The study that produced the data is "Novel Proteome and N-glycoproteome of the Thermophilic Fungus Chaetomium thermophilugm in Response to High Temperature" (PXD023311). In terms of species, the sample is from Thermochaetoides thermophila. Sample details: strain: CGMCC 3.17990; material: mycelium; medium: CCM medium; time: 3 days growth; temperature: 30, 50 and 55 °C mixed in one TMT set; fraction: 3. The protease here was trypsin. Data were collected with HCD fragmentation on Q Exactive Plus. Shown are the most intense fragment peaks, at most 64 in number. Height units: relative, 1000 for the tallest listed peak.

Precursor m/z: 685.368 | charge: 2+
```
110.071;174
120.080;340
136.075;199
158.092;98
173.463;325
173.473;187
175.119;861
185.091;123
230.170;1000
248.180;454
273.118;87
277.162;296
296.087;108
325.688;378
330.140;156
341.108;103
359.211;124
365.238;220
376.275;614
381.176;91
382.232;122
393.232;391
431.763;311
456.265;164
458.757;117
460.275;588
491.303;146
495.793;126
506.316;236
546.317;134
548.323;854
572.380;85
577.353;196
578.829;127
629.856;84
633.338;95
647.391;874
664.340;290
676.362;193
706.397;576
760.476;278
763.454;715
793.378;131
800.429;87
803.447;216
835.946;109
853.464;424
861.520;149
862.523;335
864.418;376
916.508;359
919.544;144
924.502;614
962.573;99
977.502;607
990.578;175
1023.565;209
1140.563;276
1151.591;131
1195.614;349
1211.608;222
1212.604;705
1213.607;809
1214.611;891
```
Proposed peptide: (+229.16)-YLAEFAVGDR
Reliability: 0.99
PTMs: a TMT 6/10/11-plex tag on the N-terminus; Explained intensity: 38%; Cleavages seen: 8 of 9; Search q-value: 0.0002; Protein: Putative 14-3-3 protein (CTHT_0054410, G0SBQ5); Taxon: Chaetomium thermophilum; Measured neutral mass: 1368.721 Da; Order not shown by the fragments: G8-D9
Peaks accounted for:
175.119 → y1
664.340 → y6
793.378 → y7
864.418 → y8
977.502 → y9
393.232 → b1
506.316 → b2
577.353 → b3
706.397 → b4
853.464 → b5
924.502 → b6
1023.565 → b7
1195.614 → b9
158.092 → y1-NH3
273.118 → y2-NH3
330.140 → y3-NH3
365.238 → a1
676.362 → prec-H2O²⁺
120.080 → immonium F
136.075 → immonium Y
230.170 → whole tag
Likely also present: (+229.16)-EPPPLVGATTTIVGDK(+229.16) (3+, m/z 685.07): y1 376.275, b2 456.265, y2 491.303, y3 548.323, y4 647.391, y5 760.476, b5 763.454, y6 861.520, b6 862.523, b7 919.544, y7 962.573, b8 990.578